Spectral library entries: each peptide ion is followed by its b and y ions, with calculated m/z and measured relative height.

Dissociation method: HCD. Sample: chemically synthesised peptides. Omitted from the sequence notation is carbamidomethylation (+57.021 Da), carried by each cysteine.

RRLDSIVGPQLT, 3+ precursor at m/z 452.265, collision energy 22
120.066, 7.8% (y1); 233.150, 6.4% (y2); 271.164, 0.9% (b4^2); 314.680, 0.1% (b5^2); 371.222, 0.7% (b6^2);
420.756, 4.4% (b7^2); 449.267, 15.7% (b8^2); 458.261, 0.2% (y4); 497.793, 1.9% (b9^2); 515.282, 0.2% (y5);
541.320, 0.8% (b4); 561.823, 100.0% (b10^2); 618.365, 29.9% (b11^2); 840.505, 0.2% (b7)

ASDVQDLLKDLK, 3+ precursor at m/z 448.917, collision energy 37
147.113, 61.4% (y1); 159.076, 30.7% (b2); 260.197, 100.0% (y2); 274.103, 10.5% (b3); 365.247, 1.1% (y6^2);
373.172, 0.9% (b4); 375.224, 33.7% (y3); 486.790, 5.1% (y8^2); 503.319, 40.8% (y4); 536.324, 4.3% (y9^2);
543.277, 1.2% (b10^2); 593.838, 2.3% (y10^2); 616.403, 30.6% (y5); 729.487, 25.8% (y6); 844.514, 47.4% (y7);
972.572, 16.0% (y8); 1071.641, 2.5% (y9)

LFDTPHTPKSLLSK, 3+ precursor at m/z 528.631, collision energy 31
147.113, 16.6% (y1); 234.145, 50.9% (y2); 261.160, 19.8% (b2); 347.229, 7.3% (y3); 376.187, 6.1% (b3);
386.750, 1.7% (y7^2); 460.313, 1.5% (y4); 477.234, 1.7% (b4); 505.803, 19.8% (y9^2); 547.345, 6.7% (y5);
554.330, 73.0% (y10^2); 604.854, 28.5% (y11^2); 662.367, 100.0% (y12^2); 735.901, 85.5% (y13^2); 772.493, 44.8% (y7);
873.540, 19.2% (y8); 1010.599, 8.5% (y9); 1107.652, 3.0% (y10)

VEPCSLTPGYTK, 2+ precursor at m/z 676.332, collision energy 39
147.113, 12.1% (y1); 229.118, 11.0% (b2); 248.160, 17.8% (y2); 411.224, 7.3% (y3); 468.245, 9.2% (y4);
562.276, 5.1% (y10^2); 565.298, 100.0% (y5); 666.346, 18.7% (y6); 779.430, 4.7% (y7); 866.462, 19.7% (y8);
1026.492, 17.3% (y9); 1123.545, 5.5% (y10)

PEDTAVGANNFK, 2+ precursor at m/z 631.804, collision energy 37
147.113, 16.5% (y1); 227.103, 62.3% (b2); 294.181, 28.2% (y2); 342.130, 100.0% (b3); 375.201, 0.2% (y7^2);
408.224, 27.8% (y3); 443.177, 18.9% (b4); 514.214, 20.7% (b5); 522.267, 27.2% (y4); 593.304, 13.5% (y5);
613.283, 5.6% (b6); 650.326, 66.5% (y6); 670.304, 2.4% (b7); 741.341, 2.0% (b8); 749.394, 32.0% (y7);
820.431, 15.4% (y8); 855.384, 2.2% (b9); 921.479, 10.8% (y9); 969.427, 0.4% (b10); 1036.506, 13.2% (y10);
1165.548, 7.9% (y11)

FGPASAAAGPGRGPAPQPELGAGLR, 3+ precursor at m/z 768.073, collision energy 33
175.119, 13.9% (y1); 205.097, 5.1% (b2); 302.150, 15.0% (b3); 345.224, 1.4% (y3); 373.187, 7.0% (b4);
406.735, 4.3% (y8^2); 416.262, 1.6% (y4); 460.219, 2.2% (b5); 473.283, 6.7% (y5); 519.291, 2.4% (y10^2);
531.256, 4.5% (b6); 586.367, 18.8% (y6); 602.293, 3.2% (b7); 673.330, 2.4% (b8); 709.897, 3.2% (y14^2);
715.410, 2.6% (y7); 738.408, 1.9% (y15^2); 786.934, 34.5% (y16^2); 812.462, 36.7% (y8); 815.445, 87.2% (y17^2);
850.963, 87.2% (y18^2); 886.482, 100.0% (y19^2); 922.000, 63.3% (y20^2); 940.521, 1.6% (y9); 965.516, 90.1% (y21^2);
1001.035, 31.8% (y22^2); 1037.574, 17.5% (y10); 1040.527, 1.3% (b12); 1049.561, 10.6% (y23^2); 1078.072, 7.4% (y24^2);
1108.611, 1.5% (y11); 1205.664, 6.0% (y12); 1262.685, 12.9% (y13); 1265.639, 2.7% (b15); 1490.750, 1.2% (b17)

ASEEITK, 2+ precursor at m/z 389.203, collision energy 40
147.113, 100.0% (y1); 159.076, 21.6% (b2); 248.160, 95.4% (y2); 288.119, 1.2% (b3); 361.245, 18.8% (y3);
490.287, 12.6% (y4); 619.330, 8.3% (y5); 706.362, 7.4% (y6)

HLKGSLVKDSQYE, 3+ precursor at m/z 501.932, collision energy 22
148.060, 100.0% (y1); 251.150, 7.3% (b2); 262.153, 0.7% (b5^2); 311.124, 55.9% (y2); 318.695, 7.6% (b6^2);
368.229, 8.7% (b7^2); 379.245, 1.2% (b3); 434.706, 1.3% (y7^2); 439.182, 0.8% (y3); 489.790, 6.9% (b9^2);
491.248, 1.3% (y8^2); 523.299, 1.3% (b5); 526.214, 0.9% (y4); 533.306, 4.6% (b10^2); 597.336, 90.7% (b11^2);
641.241, 0.9% (y5); 678.867, 99.7% (b12^2); 683.864, 2.0% (y12^2); 735.451, 4.4% (b7); 769.336, 6.7% (y6);
868.405, 3.4% (y7)